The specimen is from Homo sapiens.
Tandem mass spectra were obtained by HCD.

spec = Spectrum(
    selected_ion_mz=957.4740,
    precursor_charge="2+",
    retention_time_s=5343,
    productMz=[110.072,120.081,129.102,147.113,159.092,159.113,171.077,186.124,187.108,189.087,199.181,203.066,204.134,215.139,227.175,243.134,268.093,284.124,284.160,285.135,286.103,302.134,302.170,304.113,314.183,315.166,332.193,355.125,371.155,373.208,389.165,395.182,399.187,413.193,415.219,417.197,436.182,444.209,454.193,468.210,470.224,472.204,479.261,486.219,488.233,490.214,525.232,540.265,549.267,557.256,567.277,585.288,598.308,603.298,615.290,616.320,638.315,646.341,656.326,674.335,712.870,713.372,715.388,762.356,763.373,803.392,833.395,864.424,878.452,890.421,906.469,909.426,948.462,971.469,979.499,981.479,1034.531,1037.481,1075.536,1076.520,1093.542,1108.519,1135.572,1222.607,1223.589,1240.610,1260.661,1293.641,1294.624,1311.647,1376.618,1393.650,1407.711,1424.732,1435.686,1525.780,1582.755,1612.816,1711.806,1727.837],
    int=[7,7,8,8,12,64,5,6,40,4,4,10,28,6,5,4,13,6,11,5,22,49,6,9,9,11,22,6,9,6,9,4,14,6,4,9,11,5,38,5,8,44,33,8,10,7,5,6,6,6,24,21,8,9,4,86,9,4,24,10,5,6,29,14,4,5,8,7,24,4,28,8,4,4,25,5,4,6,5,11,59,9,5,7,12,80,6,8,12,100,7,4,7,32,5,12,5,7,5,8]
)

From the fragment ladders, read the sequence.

The precursor sits at m/z 957.4740 with charge 2+, so the neutral mass is 1912.933 Da.

y series (read from the C-terminus; start 19.018, water plus a proton):
y1 147.113: +128.095 = K
y2 204.134: +57.021 = G
y3 332.193: +128.059 = Q
y4 479.261: +147.068 = F
y5 616.320: +137.059 = H
y6 715.388: +99.068 = V
y7 878.452: +163.064 = Y
y8 979.499: +101.047 = T
y9 1093.542: +114.043 = N
y10 1240.610: +147.068 = F
y11 1311.647: +71.037 = A
y12 1424.732: +113.085 = L/I
y13 1525.780: +101.048 = T
y14 1612.816: +87.036 = S
y15 1727.837: +115.021 = D
Between the last y ion and the whole peptide (MH+): 186.10 = a gap that fits S + V (order open)

Reading the b ions from the N-terminus, with a proton (1.007) as the start:
b2 187.108: +186.101 = a gap that fits S + V (order open)
b3 302.134: +115.026 = D
b4 389.165: +87.031 = S
b5 490.214: +101.049 = T
b6 603.298: +113.084 = L/I
b7 674.335: +71.037 = A
b? 1435.686: +761.351 = an unread stretch
b? 1582.755: +147.069 = F
Taking water and the last b ion from MH+ leaves 313.18 = an unread stretch

So far the sequence reads [186.101 Da]DSTLAFNTYVHFQGK, with masses in place of the unread parts. L stands for leucine or isoleucine, which have the same mass.

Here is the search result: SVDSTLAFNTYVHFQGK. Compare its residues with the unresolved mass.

- SV: calculated 186.100, observed 186.101
Calculated mass 1912.932 Da; observed 1912.933 Da.

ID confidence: 0.99
Assigned peaks:
110.07: immonium H
120.08: immonium F
129.10: y1-H2O
147.11: y1
159.11: a2
171.08: internal ST-H2O
186.12: y2-H2O
187.11: b2
189.09: internal ST
203.07: internal DS
204.13: y2
215.14: internal TL
284.12: b3-H2O
284.16: internal STL-H2O
285.14: internal HF
286.10: internal DST-H2O
302.13: b3
302.17: internal STL
304.11: internal DST
314.18: y3-H2O
315.17: y3-NH3
332.19: y3
371.16: b4-H2O
373.21: internal STLA
389.17: b4
413.19: internal HFQ
417.20: internal DSTL
472.20: b5-H2O
479.26: y4
490.21: b5
585.29: b6-H2O
603.30: b6
616.32: y5
646.34: a7
656.33: y11^2
674.34: b7
712.87: y12^2
713.37: y12^2 13C
715.39: y6
803.39: b8-H2O
864.42: y15^2
878.45: y7
948.46: prec-H2O^2
979.50: y8
1075.54: y9-H2O
1076.52: y9-NH3
1093.54: y9
1222.61: y10-H2O
1223.59: y10-NH3
1240.61: y10
1293.64: y11-H2O
1294.62: y11-NH3
1311.65: y11
1407.71: y12-NH3
1424.73: y12
1435.69: b13
1525.78: y13
1582.76: b14
1612.82: y14
1727.84: y15